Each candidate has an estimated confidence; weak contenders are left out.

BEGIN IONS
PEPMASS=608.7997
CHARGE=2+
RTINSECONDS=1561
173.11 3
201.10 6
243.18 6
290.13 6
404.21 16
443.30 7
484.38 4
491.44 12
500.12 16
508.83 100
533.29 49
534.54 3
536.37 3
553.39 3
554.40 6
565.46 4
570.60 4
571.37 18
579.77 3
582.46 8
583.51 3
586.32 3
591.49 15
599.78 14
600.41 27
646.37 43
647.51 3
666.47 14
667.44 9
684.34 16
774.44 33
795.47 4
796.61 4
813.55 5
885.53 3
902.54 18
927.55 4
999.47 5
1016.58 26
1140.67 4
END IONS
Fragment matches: 173.11 = a2, 201.10 = b2, 290.13 = y2, 404.21 = y3, 443.30 = b4, 508.83 = y8(2+), 533.29 = y4, 553.39 = b5-18, 554.40 = b5-17, 565.46 = y9(2+), 571.37 = b5, 599.78 = prec-18(2+), 646.37 = y5, 647.51 = y5+i, 666.47 = b6-18, 684.34 = b6, 774.44 = y6, 795.47 = b7-18, 813.55 = b7, 885.53 = y7-17, 902.54 = y7, 927.55 = b8, 999.47 = y8-17, 1016.58 = y8
Leading candidate: SINQQIENDR, 99%
PTMs: none
Monoisotopic mass: 1215.5844 Da
Error: +0.4 ppm
Explained intensity: 77%
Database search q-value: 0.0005
Source protein: Global transcriptional regulator CodY (codY, P39779)
Observed mass: 1215.585 Da
Termini: one end was not made by the enzyme

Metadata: Source organism: Bacillus subtilis subsp. subtilis str. 168. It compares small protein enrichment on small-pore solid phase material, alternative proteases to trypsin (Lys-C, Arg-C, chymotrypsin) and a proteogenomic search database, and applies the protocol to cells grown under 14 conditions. The sample: strain: 168 trp+; material: cells; extract: trypsin digest; method: LTQ Orbitrap Elite, CID. Proteins were cut into peptides with trypsin. Ion dissociation was performed by CID. Low-resolution MS/MS; allow 0.5 m/z on fragment masses.